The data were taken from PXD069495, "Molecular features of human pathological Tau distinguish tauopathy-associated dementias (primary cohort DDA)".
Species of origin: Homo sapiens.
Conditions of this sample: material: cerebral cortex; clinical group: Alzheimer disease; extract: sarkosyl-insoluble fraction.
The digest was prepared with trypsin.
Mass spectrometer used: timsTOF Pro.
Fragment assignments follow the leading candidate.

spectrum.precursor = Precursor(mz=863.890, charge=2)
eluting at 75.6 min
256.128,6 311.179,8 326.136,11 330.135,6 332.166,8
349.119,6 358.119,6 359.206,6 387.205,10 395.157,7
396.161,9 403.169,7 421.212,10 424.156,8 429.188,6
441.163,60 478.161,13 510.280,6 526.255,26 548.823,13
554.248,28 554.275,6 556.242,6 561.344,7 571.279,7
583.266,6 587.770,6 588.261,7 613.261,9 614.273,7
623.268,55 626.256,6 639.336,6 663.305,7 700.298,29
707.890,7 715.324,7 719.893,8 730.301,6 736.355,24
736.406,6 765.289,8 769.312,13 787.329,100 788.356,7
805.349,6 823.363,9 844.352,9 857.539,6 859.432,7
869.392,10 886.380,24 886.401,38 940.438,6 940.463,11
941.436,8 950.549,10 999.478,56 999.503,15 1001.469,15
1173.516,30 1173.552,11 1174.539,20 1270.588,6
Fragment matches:
613.261: y4
700.298: y5 +S
787.329: y6 +S
886.401: y7 +V
999.478: y8 +L
1173.516: y9 +C[Propionamide]
326.136: b3 +[Gln->pyro-Glu]-QDV
441.163: b4 +D
554.248: b5 +L
940.438: b8 +C[Propionamide]LV
421.212: y3-H2O
769.312: y6-H2O
823.363: b7-H2O
526.255: a5
349.119: int SSC[Propionamide]
387.205: int C[Propionamide]LV
478.161: int SSC[Propionamide]E
Sequence: [Gln->pyro-Glu]-QDVDLC[Propionamide]LVSSC[Propionamide]EYK, 0.99
Molecular formula: C73H115N17O27S2 | Calculated mass: 1725.7590 Da | Cleavages seen: 8 of 13 | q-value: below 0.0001 | Measured neutral mass: 1725.765 Da | Order taken from the database: Q1-V3, C11-K14